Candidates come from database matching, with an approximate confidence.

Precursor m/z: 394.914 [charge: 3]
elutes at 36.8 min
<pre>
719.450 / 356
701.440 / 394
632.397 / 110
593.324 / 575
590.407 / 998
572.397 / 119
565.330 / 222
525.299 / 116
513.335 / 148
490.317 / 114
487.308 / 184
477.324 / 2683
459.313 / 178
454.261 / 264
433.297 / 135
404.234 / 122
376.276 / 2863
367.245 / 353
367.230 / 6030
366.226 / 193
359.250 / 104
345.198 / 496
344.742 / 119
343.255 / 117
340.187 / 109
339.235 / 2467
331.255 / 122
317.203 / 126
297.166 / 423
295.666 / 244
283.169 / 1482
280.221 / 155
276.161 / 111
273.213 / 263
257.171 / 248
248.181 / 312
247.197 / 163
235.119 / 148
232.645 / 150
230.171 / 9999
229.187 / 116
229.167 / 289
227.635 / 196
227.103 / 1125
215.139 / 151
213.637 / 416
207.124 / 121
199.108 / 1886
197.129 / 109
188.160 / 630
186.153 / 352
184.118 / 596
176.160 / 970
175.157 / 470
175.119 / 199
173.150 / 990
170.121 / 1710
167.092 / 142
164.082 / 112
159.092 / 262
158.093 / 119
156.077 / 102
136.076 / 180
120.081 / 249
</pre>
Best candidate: VPAVPETLK[+229.1629] (medium) or VPAVPELTK[+229.1629] (very low)
Two adjacent residues could be the other way round.
Observed mass: 1181.720 Da
Fragment matches for the first candidate: 197.129 (b2) | 230.171 (tag ion) | 359.250 (y1-NH3) | 367.230 (b4) | 376.276 (y1) | 572.397 (y3-H2O) | 590.407 (y3) | 593.324 (b6) | 701.440 (y4-H2O) | 719.450 (y4)

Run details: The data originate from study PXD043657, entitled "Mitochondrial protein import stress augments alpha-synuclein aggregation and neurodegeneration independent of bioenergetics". The sample was sourced from Mus musculus. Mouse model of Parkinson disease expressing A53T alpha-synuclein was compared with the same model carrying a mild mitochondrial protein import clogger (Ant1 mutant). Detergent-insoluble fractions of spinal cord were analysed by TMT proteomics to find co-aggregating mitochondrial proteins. The sample: material: spinal cord, Triton X-100 insoluble fraction; extract: 0.5% Triton X-100 insoluble fraction. The proteins had been digested by trypsin. Instrument | Orbitrap Fusion Lumos.